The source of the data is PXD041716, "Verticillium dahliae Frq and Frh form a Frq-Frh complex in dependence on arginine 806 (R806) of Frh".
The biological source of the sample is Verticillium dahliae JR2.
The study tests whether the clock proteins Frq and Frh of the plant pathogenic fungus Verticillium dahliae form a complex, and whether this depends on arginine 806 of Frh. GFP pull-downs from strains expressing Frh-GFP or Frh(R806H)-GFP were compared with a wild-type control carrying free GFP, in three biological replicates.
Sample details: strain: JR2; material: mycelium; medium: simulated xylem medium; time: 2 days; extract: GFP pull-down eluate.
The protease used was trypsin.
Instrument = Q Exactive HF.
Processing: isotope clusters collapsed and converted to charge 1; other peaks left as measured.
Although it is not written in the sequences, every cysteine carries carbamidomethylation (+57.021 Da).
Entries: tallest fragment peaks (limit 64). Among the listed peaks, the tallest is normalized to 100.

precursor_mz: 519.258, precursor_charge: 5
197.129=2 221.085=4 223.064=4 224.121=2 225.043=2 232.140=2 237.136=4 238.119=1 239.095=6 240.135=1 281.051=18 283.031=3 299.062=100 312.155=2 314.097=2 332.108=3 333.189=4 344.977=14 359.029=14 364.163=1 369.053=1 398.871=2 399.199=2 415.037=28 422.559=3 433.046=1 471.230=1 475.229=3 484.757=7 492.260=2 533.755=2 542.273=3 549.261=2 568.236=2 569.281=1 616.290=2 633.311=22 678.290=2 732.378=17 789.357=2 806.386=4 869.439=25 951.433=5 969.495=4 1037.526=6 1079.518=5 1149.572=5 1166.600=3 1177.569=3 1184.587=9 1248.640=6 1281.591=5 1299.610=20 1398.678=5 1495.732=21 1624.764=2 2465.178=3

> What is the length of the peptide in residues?
It contains 22 residues.

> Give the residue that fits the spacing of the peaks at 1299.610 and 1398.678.
The two peaks differ by 99.068; this matches valine (V), residue mass 99.068.

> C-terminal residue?
R (arginine).

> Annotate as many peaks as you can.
{"232.140": "y2", "333.189": "y3", "633.311": "y5", "732.378": "y6", "869.439": "y7", "484.757": "y8²⁺", "542.273": "y9²⁺", "1184.587": "y10", "1299.610": "y11", "1398.678": "y12", "1495.732": "y13", "492.260": "b4", "806.386": "b7", "398.871": "b10³⁺", "1624.764": "b14", "616.290": "y5-NH3", "533.755": "y9-NH3²⁺", "1281.591": "y11-H2O", "475.229": "b4-NH3", "238.119": "b4-NH3²⁺", "789.357": "b7-NH3", "1079.518": "b9-H2O", "1177.569": "b10-NH3", "312.155": "internal PVD", "314.097": "internal DTD-H2O", "332.108": "internal DTD", "364.163": "internal PEH", "678.290": "internal PEHANE"}

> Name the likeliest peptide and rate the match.
KPEHANEKYPVDTDVHVNWTGR (confidence 99%)

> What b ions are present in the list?
b4, b7, b10 and b14.

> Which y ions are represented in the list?
y2, y3, y5, y6, y7, y8, y9, y10, y11, y12 and y13.

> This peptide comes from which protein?
6-phosphogluconate dehydrogenase, decarboxylating (VDGE_04413, A0A444S3I9), residues 488 to 509; number of other genes with the same peptide: 1.

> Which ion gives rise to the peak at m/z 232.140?
The ion observed at m/z 232.140 is y2. It represents the last 2 residues (GR), charge 1+.